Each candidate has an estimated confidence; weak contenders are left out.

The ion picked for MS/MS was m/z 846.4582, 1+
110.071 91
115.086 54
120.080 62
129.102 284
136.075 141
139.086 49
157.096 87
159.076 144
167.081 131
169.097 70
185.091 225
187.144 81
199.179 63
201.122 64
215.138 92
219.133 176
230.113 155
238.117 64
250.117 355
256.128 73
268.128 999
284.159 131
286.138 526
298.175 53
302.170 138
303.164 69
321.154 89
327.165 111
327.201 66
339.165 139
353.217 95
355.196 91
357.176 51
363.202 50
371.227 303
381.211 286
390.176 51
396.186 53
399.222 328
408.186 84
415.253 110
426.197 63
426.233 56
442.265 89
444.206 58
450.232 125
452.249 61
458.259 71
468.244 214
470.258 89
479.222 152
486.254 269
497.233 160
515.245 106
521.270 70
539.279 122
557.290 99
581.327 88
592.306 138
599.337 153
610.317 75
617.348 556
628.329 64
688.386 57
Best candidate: SAAPSTLSL
Confidence: 0.99
Molecular formula: C36H63N9O14; Precursor error: +1.7 ppm; Explained intensity: 49%; Backbone bonds with an ion: 5 of 8; Precursor neutral mass: 845.451 Da; Residues whose order the peaks leave open: S1-A2, S5-T6, S8-L9
Peak assignments: 159.076 b2, 201.122 y2-H2O, 219.133 y2, 230.113 b3, 238.117 int(APS-H2O), 256.128 int(APS), 268.128 int(PST-H2O), 284.159 int(STL-H2O), 286.138 int(PST), 302.170 int(STL), 327.165 b4, 357.176 int(APST), 396.186 b5-H2O, 399.222 int(PSTL), 415.253 y4-H2O, 486.254 int(PSTLS), 497.233 b6-H2O, 515.245 b6, 599.337 y6-H2O, 610.317 b7-H2O, 617.348 y6, 628.329 b7, 688.386 y7

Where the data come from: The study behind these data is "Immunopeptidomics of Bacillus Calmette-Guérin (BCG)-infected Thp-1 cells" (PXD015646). These peptides were analyzed without prior protease digestion. Acquired on Orbitrap Fusion Lumos.